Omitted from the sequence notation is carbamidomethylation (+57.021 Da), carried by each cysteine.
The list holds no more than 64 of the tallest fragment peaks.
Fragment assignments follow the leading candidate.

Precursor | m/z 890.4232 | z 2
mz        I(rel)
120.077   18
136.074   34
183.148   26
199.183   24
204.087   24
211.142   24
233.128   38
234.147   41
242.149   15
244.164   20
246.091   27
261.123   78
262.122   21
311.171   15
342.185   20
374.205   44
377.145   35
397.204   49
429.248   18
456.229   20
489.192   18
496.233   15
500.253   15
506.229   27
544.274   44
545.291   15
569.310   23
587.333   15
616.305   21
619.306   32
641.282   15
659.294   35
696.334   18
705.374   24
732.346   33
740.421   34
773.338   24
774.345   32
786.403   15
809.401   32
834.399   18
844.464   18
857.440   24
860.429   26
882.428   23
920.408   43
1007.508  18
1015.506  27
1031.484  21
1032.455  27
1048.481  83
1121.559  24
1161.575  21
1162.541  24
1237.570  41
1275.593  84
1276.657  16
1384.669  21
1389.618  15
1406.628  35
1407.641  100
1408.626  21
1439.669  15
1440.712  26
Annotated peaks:
y10: 1275.593
y8: 1048.481
b2: 261.123
y3: 397.204
y4: 544.274
b3: 374.205
y7: 920.408
y2: 234.147
a2: 233.128
int(FND): 377.145
y5: 659.294
y11: 1406.628
imm Y: 136.074
int(MN): 246.091
b7: 860.429
int(PI-CO): 183.148
int(PI): 211.142
y6: 773.338
b9: 1121.559
int(PIMNL): 569.310
y9: 1161.575
int(PIM): 342.185
imm F: 120.077
b8: 1007.508
y11-NH3: 1389.618
int(LQ): 242.149
y5-H2O: 641.282
Top candidate: YPIMNLQFNDFYSK (prob. 99%)
Modified residues: none | Precursor error: -1.1 ppm | Cleavages seen: 11 of 13 | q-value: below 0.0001 | Stretches of unproven order: Y1-P2, S13-K14

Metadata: The analysed material came from Sus scrofa domesticus. The sample: material: spermatozoa. Protein digestion was performed with trypsin. Instrument used: TripleTOF 5600.